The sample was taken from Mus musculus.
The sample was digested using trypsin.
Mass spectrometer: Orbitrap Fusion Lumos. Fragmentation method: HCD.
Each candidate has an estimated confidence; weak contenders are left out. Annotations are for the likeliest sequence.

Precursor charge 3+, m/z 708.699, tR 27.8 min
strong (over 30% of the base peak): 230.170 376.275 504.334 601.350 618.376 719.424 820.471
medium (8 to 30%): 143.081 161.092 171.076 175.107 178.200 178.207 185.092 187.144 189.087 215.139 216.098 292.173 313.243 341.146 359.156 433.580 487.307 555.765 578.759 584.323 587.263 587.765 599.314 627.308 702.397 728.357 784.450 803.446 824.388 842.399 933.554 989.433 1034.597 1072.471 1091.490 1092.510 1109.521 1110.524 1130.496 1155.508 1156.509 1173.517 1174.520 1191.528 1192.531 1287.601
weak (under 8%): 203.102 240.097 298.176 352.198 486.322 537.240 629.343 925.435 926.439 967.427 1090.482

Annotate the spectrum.
a2 = 161.092 | b2-H2O = 171.076 | int TT-CO = 175.107 | int TT-H2O = 185.092 | int TL-CO = 187.144 | b2 = 189.087 | int TT = 203.102 | int TL = 215.139 | int TN = 216.098 | intact tag = 230.170 | int TLH = 352.198 | b4-H2O = 359.156 | y1 = 376.275 | y2-H2O = 486.322 | y2-NH3 = 487.307 | y2 = 504.334 | b11-H2O^2 = 587.263 | b11-H2O^2 M+1 = 587.765 | a6 = 599.314 | y3-NH3 = 601.350 | y3 = 618.376 | b6 = 627.308 | y4-NH3 = 702.397 | y4 = 719.424 | b7 = 728.357 | y5-NH3 = 803.446 | y5 = 820.471 | b8-H2O = 824.388 | b8 = 842.399 | b9-CH4SO = 925.435 | b9-CH4SO M+1 = 926.439 | y6 = 933.554 | b9 = 989.433 | y7 = 1034.597 | b10-H2O = 1072.471 | b10 = 1090.482 | b11-H2O = 1173.517 | b11-H2O M+1 = 1174.520 | b11 = 1191.528 | b11 M+1 = 1192.531

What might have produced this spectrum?
STSTLHTNM[Oxidation]TTLTTNQK[TMT6plex]
Probability correct: 0.99